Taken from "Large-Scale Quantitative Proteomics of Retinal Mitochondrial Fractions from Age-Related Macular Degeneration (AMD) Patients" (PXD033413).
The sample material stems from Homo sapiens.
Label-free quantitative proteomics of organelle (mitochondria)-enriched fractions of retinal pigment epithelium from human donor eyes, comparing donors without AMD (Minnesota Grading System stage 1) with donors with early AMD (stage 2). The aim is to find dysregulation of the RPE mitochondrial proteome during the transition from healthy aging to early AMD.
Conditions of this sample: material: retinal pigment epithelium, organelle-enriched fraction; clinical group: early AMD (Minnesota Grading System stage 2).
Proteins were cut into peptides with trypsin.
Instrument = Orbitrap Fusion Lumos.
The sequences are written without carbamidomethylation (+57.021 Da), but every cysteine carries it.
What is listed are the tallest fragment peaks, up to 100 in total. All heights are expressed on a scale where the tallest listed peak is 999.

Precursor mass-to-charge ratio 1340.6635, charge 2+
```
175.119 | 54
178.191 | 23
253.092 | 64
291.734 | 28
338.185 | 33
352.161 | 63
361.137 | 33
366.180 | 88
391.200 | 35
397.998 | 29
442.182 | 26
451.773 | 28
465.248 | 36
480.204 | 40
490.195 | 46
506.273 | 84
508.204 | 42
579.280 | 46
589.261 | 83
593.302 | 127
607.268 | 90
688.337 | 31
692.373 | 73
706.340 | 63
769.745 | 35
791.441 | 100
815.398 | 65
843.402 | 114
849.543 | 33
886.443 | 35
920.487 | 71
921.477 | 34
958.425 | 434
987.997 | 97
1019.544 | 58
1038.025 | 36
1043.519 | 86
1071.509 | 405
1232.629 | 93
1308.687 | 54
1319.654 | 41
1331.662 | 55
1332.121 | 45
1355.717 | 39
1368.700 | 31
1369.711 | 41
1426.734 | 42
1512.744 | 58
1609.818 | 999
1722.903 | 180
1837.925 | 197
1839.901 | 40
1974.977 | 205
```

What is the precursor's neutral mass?
2679.312 Da, the result of (m/z minus 1.00728) times 2.

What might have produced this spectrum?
{"TDGSFVVHDIPSGSYVVEVVSPAYR": 0.99}

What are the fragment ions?
y1 +R: 175.119
y2 +Y: 338.185
y4 +PA: 506.273
y5 +S: 593.302
y6 +V: 692.373
y7 +V: 791.441
y8 +E: 920.487
y9 +V: 1019.544
y12 +SYV: 1368.700
y15 +PSG: 1609.818
y16 +I: 1722.903
y17 +D: 1837.925
y18 +H: 1974.977
y18²⁺: 987.997
y23²⁺: 1232.629
b4: 361.137
b5 +F: 508.204
b6 +V: 607.268
b7 +V: 706.340
b8 +H: 843.402
b9 +D: 958.425
b10 +I: 1071.509
b5-H2O: 490.195
b6-H2O: 589.261
b7-H2O: 688.337
a6: 579.280
a8: 815.398
a10: 1043.519
parent-H2O²⁺: 1331.662
int. HD: 253.092
int. VHD: 352.161
int. GSFV: 391.200
int. VHDI: 465.248
y12 isotope: 1369.711

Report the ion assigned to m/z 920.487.
Peak at m/z 920.487, assigned y8: the last 8 residues (EVVSPAYR), charge 1+.

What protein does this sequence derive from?
Endoplasmic reticulum membrane protein complex subunit 7 (EMC7, Q9NPA0), residues 80 to 104.

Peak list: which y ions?
y1, y2, y4, y5, y6, y7, y8, y9, y12, y15, y16, y17, y18 and y23.